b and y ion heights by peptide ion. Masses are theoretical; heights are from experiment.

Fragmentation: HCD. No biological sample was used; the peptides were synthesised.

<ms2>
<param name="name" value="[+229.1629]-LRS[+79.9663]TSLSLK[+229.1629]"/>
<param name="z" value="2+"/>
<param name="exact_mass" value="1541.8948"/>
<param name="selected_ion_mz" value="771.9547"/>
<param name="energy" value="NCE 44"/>
<masses>877.56 776.51 689.48 576.39 499.36 489.36 376.28 343.25</masses>
<heights>16 9 10 33 45 30 100 59</heights>
<ion>"y6" "y5" "y4" "y3" "b2" "y2" "y1" "b1"</ion>
</ms2>

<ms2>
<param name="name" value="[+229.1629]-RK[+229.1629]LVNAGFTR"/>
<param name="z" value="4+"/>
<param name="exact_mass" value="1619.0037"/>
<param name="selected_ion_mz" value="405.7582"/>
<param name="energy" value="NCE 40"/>
<masses>877.49 764.40 665.34 617.88 599.40 570.88 551.29 535.37 482.64 480.26 478.34 448.96 428.81 423.24 399.93 386.27 380.93 372.27 357.25 319.23 286.21 276.17 248.51 212.12 193.64 175.12</masses>
<heights>5 9 37 2 40 12 47 38 10 100 16 3 13 47 38 12 15 12 37 7 10 62 14 4 15 84</heights>
<ion>"y8" "y7" "y6" "y9++" "b7++" "b6++" "y5" "b5++" "b9+++" "y4" "b4++" "b8+++" "b3++" "y3" "b7+++" "b1" "b6+++" "b2++" "b5+++" "b4+++" "b3+++" "y2" "b2+++" "y3++" "b1++" "y1"</ion>
</ms2>

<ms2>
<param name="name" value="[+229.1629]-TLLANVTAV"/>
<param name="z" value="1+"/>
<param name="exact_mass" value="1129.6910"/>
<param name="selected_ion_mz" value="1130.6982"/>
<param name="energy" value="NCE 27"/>
<masses>1013.62 942.58 841.53 800.49 742.47 628.42 557.39 444.30 331.22</masses>
<heights>42 53 100 1 61 51 49 25 9</heights>
<ion>"b8" "b7" "b6" "y8" "b5" "b4" "b3" "b2" "b1"</ion>
</ms2>